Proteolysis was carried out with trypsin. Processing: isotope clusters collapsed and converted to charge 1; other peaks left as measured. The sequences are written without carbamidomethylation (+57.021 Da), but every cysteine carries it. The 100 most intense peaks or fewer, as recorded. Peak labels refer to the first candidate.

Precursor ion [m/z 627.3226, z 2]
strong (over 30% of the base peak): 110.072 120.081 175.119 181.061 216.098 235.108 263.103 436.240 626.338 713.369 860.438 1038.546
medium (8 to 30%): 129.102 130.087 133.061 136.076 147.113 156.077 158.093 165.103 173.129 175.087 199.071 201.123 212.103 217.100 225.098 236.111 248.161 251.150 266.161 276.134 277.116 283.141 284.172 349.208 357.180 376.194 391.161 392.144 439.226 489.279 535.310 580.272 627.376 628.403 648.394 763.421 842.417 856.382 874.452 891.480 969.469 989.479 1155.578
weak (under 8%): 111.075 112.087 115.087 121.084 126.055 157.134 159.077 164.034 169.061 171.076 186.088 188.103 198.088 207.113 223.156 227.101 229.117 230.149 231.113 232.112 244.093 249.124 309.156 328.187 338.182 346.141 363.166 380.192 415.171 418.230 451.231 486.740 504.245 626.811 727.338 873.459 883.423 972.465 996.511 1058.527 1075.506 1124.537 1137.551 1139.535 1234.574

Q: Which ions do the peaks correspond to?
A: imm F = 120.081, imm F iso1 = 121.084, y1-18 = 129.102, y1-17 = 130.087, y1 = 147.113, a2 = 188.103, b2-18 = 198.088, b2-17 = 199.071, b2 = 216.098, b2 iso1 = 217.100, y2-18 = 230.149, y2 = 248.161, internal-DLV = 328.187, b3-17 = 346.141, y3 = 349.208, internal-QDL = 357.180, b3 = 363.166, internal-FQD = 391.161, y4-18 = 418.230, y4 = 436.240, internal-FQDL = 504.245, y5 = 535.310, y6 = 648.394, y7 = 763.421, y8-17 = 874.452, y8 = 891.480, y9 = 1038.546

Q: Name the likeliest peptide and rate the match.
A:
- SQFQDLVSTTK, 0.99